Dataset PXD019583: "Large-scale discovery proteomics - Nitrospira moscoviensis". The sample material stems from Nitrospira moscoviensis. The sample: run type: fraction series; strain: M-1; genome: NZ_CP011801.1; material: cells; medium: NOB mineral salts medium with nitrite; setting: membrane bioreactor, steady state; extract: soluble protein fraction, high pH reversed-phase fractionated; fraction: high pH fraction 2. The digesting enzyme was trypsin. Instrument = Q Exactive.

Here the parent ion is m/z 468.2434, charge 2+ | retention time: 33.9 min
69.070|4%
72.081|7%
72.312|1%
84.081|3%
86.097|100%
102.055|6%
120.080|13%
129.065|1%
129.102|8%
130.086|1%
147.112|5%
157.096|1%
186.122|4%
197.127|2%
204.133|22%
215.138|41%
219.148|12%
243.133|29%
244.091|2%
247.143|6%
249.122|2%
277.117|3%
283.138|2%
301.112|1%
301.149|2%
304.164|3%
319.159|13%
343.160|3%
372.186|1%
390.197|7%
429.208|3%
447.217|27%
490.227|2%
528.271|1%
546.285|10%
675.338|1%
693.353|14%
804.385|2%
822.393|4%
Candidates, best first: {"IEFVGADGK": "99%"}
Modified residues: none | Molecular formula: C42H66N10O14 | Calculated mass: 934.4760 Da | Precursor mass error: -4.0 ppm | Explained intensity: 97% | Taxon: Nitrospira moscoviensis | Observed mass: 934.472 Da | Residues whose order the peaks leave open: none
Ion assignments:
y1 +K: 147.112
y2 +G: 204.133
y3 +D: 319.159
y5 +GA: 447.217
y7 +FV: 693.353
y8 +E: 822.393
b2 +IE: 243.133
b3 +F: 390.197
b5 +VG: 546.285
y1-18: 129.102
y1-17: 130.086
y2-18: 186.122
y3-18: 301.149
y5-18: 429.208
y6-18: 528.271
y7-18: 675.338
y8-18: 804.385
b3-18: 372.186
a2: 215.138
GA internal: 129.065
VG internal: 157.096
FV-28 internal: 219.148
GAD internal: 244.091
FV internal: 247.143
EF-28 internal: 249.122
EF internal: 277.117
GADG internal: 301.112
FVG internal: 304.164
VGAD internal: 343.160
Imm-V: 72.081
Imm-K-17: 84.081
Imm-L/I: 86.097
Imm-E: 102.055
Imm-F: 120.080